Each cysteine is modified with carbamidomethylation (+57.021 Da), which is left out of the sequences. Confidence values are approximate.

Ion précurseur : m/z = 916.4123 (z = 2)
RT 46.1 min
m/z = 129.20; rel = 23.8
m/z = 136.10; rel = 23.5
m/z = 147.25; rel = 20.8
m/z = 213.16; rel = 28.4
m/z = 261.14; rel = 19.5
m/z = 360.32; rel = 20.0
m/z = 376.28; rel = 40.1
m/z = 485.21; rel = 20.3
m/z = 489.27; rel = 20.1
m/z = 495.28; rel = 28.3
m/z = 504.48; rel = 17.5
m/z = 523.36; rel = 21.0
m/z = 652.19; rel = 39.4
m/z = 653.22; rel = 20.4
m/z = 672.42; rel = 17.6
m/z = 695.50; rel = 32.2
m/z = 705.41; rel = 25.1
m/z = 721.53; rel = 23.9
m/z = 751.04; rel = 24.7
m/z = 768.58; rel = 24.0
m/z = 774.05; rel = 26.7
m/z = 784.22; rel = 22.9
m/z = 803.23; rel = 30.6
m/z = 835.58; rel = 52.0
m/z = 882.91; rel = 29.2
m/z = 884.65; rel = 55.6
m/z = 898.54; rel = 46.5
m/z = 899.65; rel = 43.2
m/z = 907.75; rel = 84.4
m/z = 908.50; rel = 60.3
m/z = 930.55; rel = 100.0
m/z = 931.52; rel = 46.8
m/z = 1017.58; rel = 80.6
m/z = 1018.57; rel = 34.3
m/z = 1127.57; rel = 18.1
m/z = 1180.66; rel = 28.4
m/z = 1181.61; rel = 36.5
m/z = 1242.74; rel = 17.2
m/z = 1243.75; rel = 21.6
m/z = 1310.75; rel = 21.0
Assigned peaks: 129.20 (y1-H2O), 147.25 (y1), 261.14 (b2), 376.28 (y4), 495.28 (a4), 504.48 (y6), 523.36 (b4), 652.19 (b5), 653.22 (b5 iso1), 705.41 (y9), 907.75 (parent-H2O++), 930.55 (y11), 931.52 (y11 iso1), 1017.58 (y12), 1018.57 (y12 iso1), 1127.57 (b9), 1180.66 (y13), 1310.75 (b12-H2O)
Best hit: YPDFEYSPQGGSGAGTAK [near certain]
PTMs: none
Molecular formula: C81H114N20O29
Monoisotopic mass: 1830.8061 Da
Matched intensity: 50%
Protein match: (thale cress) hypothetical protein (AT9943_LOCUS22832, A0A7G2FJZ8)
Protein positions: 69-86
Order not shown by the fragments: Y1-P2, D3-F4, P8-Q9, G10-S12, G13-A14, G15-A17

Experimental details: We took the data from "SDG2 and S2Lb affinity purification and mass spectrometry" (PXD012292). Organism: Arabidopsis thaliana. Affinity purification-mass spectrometry was used to identify proteins interacting with the Arabidopsis histone H3K4 methyltransferase SDG2 and the COMPASS-like subunit S2Lb. Immunoprecipitates from myc-SDG2 and S2Lb-GFP expressing seedlings were compared with wild-type seedling controls across biological replicates. The sample: material: seedlings; time: 10 days old. Digestion enzyme: trypsin. The measurements were made on Orbitrap Fusion. MS2 resolution: low (0.5 m/z tolerance).